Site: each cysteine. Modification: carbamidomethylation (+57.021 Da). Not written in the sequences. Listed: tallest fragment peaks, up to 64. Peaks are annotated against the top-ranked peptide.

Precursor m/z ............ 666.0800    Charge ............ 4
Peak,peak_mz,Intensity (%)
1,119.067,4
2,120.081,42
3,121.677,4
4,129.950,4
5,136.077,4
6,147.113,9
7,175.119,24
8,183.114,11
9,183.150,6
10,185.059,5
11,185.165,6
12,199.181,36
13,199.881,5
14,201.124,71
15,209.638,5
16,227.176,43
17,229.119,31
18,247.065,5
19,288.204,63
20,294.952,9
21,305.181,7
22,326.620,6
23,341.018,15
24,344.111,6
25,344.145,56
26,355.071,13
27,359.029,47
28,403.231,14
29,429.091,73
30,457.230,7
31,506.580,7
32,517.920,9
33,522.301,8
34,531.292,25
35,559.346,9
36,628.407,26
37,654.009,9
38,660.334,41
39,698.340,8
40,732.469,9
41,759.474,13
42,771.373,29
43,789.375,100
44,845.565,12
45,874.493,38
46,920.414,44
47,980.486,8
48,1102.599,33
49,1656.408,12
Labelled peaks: {"y1 +R": 175.119, "y2 +L": 288.204, "y3 +D": 403.231, "y4 +Q": 531.292, "y5 +E": 660.334, "y6 +E": 789.375, "y7 +M": 920.414, "b2 +LL": 227.176, "y6-H2O": 771.373, "a2": 199.181, "int. DL-CO": 201.124, "int. DL": 229.119, "imm F": 120.081}
Candidates, best first:
1) LLLNGFDDVHFLGSNVMEEQDLR (90%)
Mods: none | Elemental formula: C117H181N31O38S | Calculated monoisotopic mass: 2660.2905 Da | Matched intensity: 53% | Backbone bonds with an ion: 8 of 22 | From protein: Ankyrin repeat and SAM domain-containing protein 1A (ANKS1A, Q92625) | Taxon: Homo sapiens

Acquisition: Taxonomy: Homo sapiens. The protease used was trypsin. Fragmentation was carried out by HCD.